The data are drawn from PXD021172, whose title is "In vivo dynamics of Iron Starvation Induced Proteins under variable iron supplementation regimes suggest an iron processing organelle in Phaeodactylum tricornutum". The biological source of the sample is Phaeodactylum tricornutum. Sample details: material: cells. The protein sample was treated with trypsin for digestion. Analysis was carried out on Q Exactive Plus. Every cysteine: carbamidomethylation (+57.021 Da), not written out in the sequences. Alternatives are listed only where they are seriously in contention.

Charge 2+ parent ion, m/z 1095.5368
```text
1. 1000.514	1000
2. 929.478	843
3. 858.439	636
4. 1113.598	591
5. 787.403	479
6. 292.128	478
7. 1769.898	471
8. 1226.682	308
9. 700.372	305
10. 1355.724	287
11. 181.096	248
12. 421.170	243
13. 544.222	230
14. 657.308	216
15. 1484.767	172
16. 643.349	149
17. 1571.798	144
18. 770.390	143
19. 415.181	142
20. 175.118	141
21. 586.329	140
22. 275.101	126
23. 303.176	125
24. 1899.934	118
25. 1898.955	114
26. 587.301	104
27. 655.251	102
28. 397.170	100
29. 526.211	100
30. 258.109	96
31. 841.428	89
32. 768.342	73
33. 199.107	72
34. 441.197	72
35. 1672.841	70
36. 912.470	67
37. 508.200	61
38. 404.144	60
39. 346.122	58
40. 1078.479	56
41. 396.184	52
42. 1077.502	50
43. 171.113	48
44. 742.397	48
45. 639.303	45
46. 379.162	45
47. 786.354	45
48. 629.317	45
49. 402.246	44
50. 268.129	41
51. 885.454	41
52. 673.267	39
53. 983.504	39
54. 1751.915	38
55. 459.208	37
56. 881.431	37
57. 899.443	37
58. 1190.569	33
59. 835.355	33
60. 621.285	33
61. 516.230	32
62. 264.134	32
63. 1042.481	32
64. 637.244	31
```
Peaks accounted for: 171.113 (PT-CO internal), 175.118 (y1), 181.096 (PT-H2O internal), 199.107 (PT internal), 258.109 (QE internal), 264.134 (a2), 275.101 (b2-NH3), 292.128 (b2), 303.176 (y2), 346.122 (SEE internal), 402.246 (y3), 404.144 (b3-NH3), 415.181 (EPTS internal), 421.170 (b3), 459.208 (SEEL internal), 544.222 (PTSEE internal), 586.329 (y5), 643.349 (y6), 657.308 (PTSEEL internal), 700.372 (y7), 787.403 (y8), 858.439 (y9), 885.454 (y18 2+), 929.478 (y10), 1000.514 (y11), 1113.598 (y12), 1226.682 (y13), 1355.724 (y14), 1484.767 (y15), 1571.798 (y16), 1672.841 (y17), 1769.898 (y18), 1898.955 (y19)
Top hit: YQEPTSEELLAAASGGPSVQR (confident)
Modified residues: none | Chemical formula: C93H148N26O35 | Calculated monoisotopic mass: 2189.0600 Da | Precursor mass error: -0.5 ppm | Explained intensity: 82% | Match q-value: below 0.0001 | Measured neutral mass: 2189.059 Da